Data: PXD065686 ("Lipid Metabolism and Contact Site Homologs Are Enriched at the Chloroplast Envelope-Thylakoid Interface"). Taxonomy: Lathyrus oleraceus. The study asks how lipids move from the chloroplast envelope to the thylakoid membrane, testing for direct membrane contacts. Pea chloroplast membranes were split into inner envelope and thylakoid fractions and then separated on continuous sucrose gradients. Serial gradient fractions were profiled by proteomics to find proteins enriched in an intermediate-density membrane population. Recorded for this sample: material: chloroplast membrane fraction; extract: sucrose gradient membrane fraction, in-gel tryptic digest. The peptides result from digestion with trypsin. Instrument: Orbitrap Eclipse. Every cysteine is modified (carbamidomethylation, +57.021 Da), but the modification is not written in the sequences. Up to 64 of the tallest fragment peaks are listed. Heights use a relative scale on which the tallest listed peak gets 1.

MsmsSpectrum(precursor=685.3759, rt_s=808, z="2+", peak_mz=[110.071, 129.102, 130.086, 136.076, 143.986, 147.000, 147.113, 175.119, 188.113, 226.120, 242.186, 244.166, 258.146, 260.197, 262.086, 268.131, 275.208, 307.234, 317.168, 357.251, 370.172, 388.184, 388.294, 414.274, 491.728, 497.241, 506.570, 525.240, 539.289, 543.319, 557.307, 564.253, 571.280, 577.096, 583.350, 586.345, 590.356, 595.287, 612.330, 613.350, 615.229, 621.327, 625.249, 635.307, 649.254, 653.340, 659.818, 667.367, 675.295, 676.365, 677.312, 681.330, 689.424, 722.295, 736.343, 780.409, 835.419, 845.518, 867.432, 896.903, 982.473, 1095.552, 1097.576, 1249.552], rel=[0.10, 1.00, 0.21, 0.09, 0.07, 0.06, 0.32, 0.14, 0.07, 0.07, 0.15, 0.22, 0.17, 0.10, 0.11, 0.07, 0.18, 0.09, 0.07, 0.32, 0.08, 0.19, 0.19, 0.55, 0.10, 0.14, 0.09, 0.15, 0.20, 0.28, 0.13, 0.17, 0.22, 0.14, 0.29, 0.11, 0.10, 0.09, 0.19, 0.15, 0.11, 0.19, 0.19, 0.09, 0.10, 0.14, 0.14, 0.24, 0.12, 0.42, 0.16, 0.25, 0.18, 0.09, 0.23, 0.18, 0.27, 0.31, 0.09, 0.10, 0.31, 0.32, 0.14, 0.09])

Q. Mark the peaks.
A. 129.102 = y1-H2O, 676.365 = precursor-H2O++, 147.113 = y1, 1095.552 = b11, 982.473 = b10, 845.518 = y8, 681.330 = b7, 130.086 = y1-NH3, 388.294 = y3, 612.330 = b12++, 388.184 = b4, 780.409 = b8, 275.208 = y2, 689.424 = y6, 564.253 = b6-H2O, 613.350 = y11++, 525.240 = b5, 1097.576 = y10, 653.340 = a7, 491.728 = b10++, 590.356 = y5, 110.071 = H immonium, 867.432 = b9, 370.172 = b4-H2O

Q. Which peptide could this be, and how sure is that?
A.
  GSKDHGVVSDLKK [secure, 99%]

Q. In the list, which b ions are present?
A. b4, b5, b7, b8, b9, b10, b11 and b12.

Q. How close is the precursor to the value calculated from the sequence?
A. The calculated m/z is 685.3753, so the error is +0.8 ppm.

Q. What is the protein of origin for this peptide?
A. ATP-dependent Clp protease proteolytic subunit (KIW84_042322, A0A9D4XE19, Pisum sativum), residues 287 to 299.